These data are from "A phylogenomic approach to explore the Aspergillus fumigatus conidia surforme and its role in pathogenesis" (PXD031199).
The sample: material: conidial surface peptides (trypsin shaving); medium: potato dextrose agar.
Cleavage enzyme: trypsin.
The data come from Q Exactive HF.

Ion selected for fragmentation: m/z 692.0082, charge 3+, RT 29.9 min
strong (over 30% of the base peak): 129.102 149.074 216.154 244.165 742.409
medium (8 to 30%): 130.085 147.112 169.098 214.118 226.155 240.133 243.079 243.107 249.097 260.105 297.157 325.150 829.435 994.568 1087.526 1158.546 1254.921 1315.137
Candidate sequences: {"MQGGVVSEKAEESPATTQPK": 0.90}
PTMs: none | Formula: C86H144N24O33S | Calculated mass: 2073.0048 Da | Precursor error: -1.0 ppm | Explained intensity: 70% | Bond coverage: 7 of 19 | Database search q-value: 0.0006 | Precursor neutral mass: 2073.003 Da | Order taken from the database: M1-Q2, G3-K9, P14-Q18
Explained peaks: y1-H2O 129.102, y1-NH3 130.085, y1 147.112, int(PA) 169.098, int(GGV) 214.118, y2-H2O 226.155, b2-NH3 243.079, int(QGG) 243.107, y2 244.165, b2 260.105, y7 742.409, y8 829.435, y10 1087.526, y11 1158.546